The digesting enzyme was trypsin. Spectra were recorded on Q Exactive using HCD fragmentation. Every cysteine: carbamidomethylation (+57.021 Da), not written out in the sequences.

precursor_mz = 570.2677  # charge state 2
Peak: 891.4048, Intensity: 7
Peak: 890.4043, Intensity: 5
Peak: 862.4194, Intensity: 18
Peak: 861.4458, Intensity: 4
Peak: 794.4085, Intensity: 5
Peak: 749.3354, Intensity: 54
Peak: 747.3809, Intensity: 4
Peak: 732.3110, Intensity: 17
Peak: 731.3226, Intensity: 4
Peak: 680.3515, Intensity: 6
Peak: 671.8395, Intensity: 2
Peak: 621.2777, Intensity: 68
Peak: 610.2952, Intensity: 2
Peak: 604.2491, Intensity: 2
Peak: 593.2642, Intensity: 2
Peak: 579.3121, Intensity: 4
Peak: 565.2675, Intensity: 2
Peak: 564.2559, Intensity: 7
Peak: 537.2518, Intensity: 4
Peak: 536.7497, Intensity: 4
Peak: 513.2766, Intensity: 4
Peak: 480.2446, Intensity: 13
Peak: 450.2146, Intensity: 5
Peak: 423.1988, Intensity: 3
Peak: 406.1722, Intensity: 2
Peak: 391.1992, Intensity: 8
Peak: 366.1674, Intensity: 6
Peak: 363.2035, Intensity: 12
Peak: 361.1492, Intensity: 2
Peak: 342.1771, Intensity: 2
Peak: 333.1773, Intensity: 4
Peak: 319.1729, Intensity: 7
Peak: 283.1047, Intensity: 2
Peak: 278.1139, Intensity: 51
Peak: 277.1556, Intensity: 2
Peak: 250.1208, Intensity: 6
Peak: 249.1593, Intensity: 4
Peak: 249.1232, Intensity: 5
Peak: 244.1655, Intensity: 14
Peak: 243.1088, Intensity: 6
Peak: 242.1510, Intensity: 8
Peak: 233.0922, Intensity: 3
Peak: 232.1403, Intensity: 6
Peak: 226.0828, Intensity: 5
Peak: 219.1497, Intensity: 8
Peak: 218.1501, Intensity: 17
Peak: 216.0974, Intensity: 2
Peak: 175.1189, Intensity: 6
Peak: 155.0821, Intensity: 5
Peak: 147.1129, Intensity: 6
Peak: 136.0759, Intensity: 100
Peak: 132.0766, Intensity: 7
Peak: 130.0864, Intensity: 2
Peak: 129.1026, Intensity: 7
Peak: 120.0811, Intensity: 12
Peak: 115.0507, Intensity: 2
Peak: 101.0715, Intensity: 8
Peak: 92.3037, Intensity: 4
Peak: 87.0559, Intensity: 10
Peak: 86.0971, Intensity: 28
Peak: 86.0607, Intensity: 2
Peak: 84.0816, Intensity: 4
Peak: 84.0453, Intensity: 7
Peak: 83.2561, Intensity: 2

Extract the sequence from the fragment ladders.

Neutral mass 1138.521 Da (precursor m/z 570.2677, 2+).

y series | from C-terminus | start H2O + H+ (19.018):
y1 175.1189: +156.1011 = R
y2 232.1403: +57.0214 = G
y3 319.1729: +87.0326 = S
y4 450.2146: +131.0417 = M
y5 564.2559: +114.0413 = N
y6 621.2777: +57.0218 = G
y7 749.3354: +128.0577 = Q
y8 862.4194: +113.0840 = L/I
From the final y ion to the whole peptide (MH+): 277.11 = a mass that would fit N + Y

b series, N-terminal end first, starting from the mass of a proton (1.007):
b? 115.0507: +114.0434 = tentatively N, or G + G
b? 278.1139: +163.0632 = Y
b? 391.1992: +113.0853 = L/I

Together the steps give {114.0434}YLQGNMSGR, with each open stretch written as its mass. L = Leu or Ile.

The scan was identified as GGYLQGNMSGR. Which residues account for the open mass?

114.0434: GG, 114.043 by calculation
Peptide mass: 1138.519 Da (calculated).

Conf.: high, 99%
Peak assignments:
175.1189: y1
232.1403: y2
319.1729: y3
450.2146: y4
564.2559: y5
621.2777: y6
749.3354: y7
862.4194: y8
115.0507: b2
278.1139: b3
391.1992: b4
604.2491: y6-NH3
731.3226: y7-H2O
732.3110: y7-NH3
366.1674: y7-H2O²⁺
423.1988: y8-NH3²⁺
87.0559: a2
250.1208: a3
363.2035: a4
242.1510: int. LQ
249.1593: int. YL-CO
277.1556: int. YL
84.0453: Q-NH3 immonium
86.0971: L/I immonium
101.0715: Q immonium
136.0759: Y immonium